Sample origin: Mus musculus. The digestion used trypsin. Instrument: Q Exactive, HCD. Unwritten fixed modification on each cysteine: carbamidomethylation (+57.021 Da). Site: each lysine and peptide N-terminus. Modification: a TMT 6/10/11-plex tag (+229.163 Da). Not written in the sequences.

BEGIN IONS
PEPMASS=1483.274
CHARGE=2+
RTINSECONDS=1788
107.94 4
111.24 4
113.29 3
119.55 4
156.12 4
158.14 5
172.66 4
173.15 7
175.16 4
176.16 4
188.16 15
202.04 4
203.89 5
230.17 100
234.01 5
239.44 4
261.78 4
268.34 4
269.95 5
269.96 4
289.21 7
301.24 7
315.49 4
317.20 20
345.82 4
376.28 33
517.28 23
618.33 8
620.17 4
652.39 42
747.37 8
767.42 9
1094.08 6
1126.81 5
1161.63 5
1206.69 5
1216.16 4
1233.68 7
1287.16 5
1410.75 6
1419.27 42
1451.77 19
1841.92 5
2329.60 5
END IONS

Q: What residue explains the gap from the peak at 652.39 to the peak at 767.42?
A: They sit 115.03 apart, and that matches aspartate (D) (residue mass 115.03).

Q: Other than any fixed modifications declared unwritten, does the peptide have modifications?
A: Modified: yes (oxidation on M8 and oxidation on M11).

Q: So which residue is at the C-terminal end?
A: Lysine, symbol K.

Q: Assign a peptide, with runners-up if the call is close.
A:
* SAETEKEM(+15.99)ANM(+15.99)KEDFEK: 99%

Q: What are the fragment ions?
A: 230.17: intact tag, 289.21: a1, 317.20: b1, 376.28: y1, 517.28: b3, 618.33: b4, 652.39: y3, 747.37: b5, 767.42: y4, 1233.68: b7